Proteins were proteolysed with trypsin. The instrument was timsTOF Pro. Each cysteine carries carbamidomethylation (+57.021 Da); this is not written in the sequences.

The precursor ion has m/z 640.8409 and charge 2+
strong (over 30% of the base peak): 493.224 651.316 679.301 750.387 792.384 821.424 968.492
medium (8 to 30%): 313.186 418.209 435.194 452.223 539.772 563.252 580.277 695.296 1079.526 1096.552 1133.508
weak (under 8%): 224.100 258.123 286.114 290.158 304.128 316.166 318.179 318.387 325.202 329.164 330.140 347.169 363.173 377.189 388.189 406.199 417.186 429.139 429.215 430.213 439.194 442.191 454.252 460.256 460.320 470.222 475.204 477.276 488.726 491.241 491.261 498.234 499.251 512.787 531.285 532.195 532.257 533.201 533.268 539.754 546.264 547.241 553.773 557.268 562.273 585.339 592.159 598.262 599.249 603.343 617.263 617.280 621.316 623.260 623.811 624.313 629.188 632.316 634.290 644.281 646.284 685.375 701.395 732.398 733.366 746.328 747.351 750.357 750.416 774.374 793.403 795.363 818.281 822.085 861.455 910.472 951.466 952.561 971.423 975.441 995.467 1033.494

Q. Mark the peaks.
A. 452.22 -> y3, 580.28 -> y4, 651.32 -> y5, 750.39 -> y6, 821.42 -> y7, 968.49 -> y8, 1096.55 -> y9, 313.19 -> b3, 460.26 -> b4, 701.40 -> b7, 435.19 -> y3-NH3, 562.27 -> y4-H2O, 563.25 -> y4-NH3, 634.29 -> y5-NH3, 733.37 -> y6-NH3, 951.47 -> y8-NH3, 1079.53 -> y9-NH3, 318.18 -> int(FAV), 347.17 -> int(QFA)

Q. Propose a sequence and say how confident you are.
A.
1. ALQFAVAQYNR | 99%

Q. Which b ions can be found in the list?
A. b3, b4 and b7.